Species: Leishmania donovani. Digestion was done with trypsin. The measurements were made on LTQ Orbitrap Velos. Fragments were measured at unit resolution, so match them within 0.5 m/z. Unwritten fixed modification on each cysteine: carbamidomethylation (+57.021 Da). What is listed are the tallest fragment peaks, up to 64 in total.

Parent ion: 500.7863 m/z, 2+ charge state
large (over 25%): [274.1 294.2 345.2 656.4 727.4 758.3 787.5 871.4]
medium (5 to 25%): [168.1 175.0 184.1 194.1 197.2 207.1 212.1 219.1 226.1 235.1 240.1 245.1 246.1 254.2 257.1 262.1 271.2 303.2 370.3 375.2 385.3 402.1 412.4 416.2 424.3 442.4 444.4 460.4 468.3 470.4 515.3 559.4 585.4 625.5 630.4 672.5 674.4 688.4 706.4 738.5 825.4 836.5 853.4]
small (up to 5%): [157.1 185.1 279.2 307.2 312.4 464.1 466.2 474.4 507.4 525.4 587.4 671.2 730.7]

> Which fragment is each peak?
157.1 is y1-H2O, 175.0 is y1, 271.2 is y2-NH3, 274.1 is b2, 345.2 is b3, 416.2 is b4, 444.4 is y8++, 468.3 is y4-H2O, 515.3 is b5, 585.4 is y5, 656.4 is y6, 727.4 is y7

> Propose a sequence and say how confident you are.
ICAAVPTIR, high